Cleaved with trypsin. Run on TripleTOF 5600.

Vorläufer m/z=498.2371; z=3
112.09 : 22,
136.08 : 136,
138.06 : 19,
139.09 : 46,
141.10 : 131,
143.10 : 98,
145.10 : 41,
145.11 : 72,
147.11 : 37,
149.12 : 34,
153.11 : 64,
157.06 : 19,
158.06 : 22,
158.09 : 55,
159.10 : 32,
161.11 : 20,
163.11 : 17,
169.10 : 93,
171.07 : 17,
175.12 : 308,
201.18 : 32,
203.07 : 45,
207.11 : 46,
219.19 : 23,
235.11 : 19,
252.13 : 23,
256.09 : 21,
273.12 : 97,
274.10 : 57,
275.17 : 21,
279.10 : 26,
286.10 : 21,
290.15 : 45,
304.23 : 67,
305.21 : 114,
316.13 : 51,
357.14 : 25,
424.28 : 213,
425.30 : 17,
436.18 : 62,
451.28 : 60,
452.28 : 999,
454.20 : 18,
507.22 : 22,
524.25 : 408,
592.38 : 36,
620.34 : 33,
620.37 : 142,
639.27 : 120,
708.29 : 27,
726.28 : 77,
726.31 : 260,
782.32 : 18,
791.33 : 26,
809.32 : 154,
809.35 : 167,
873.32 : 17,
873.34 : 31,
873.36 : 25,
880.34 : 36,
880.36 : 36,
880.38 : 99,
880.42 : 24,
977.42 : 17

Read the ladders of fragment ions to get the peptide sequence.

The precursor at m/z 498.2371 with charge 3+ has a neutral mass of 1491.689 Da.

Stepping through the y ions from the C-terminus, beginning from water plus a proton (19.018):
y1 175.12: +156.10 = R
y2 290.15: +115.03 = D
y4 524.25: +234.10 = a gap that fits A + Y, or F + S, or H + P (order open)
y5 639.27: +115.02 = D
y6 726.31: +87.04 = S
y7 873.34: +147.03 = M(+15.99)
Going from the last y ion to the whole peptide (MH+): 619.36 = a stretch of undetermined residues

b ladder, read from the N-terminal end, beginning with a proton (1.007):
b1 452.28: +451.27 = F with the terminal +304.21
b3 620.37: +168.09 = a gap that fits A + P (order open)

The steps fix (+304.21)-F<gap 168.09>M(+15.99)SD<gap 234.10>DR, where a mass stands for residues that they leave open.

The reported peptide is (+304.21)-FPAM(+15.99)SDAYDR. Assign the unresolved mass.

168.09: PA, 168.090 by calculation
234.10: AY, 234.100 by calculation
Calculated mass 1491.697 Da; observed 1491.689 Da.

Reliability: 99%
Peak annotations: 452.28 b1+ | 524.25 y4+ | 175.12 y1+ | 726.31 y6+ | 424.28 a1+ | 620.37 b3+ | 136.08 immonium Y | 639.27 y5+ | 305.21 whole tag | 880.38 y8-CH4SO+ | 273.12 y2-NH3+ | 169.10 int PA | 436.18 y3-NH3+ | 274.10 int SDA | 158.09 y1-NH3+ | 316.13 int PAM(+15.99) | 290.15 y2+ | 203.07 int SD | 592.38 a3+ | 873.34 y7+ | 708.29 y6-H2O+ | 279.10 int YD | 507.22 y4-NH3+ | 256.09 int SDA-H2O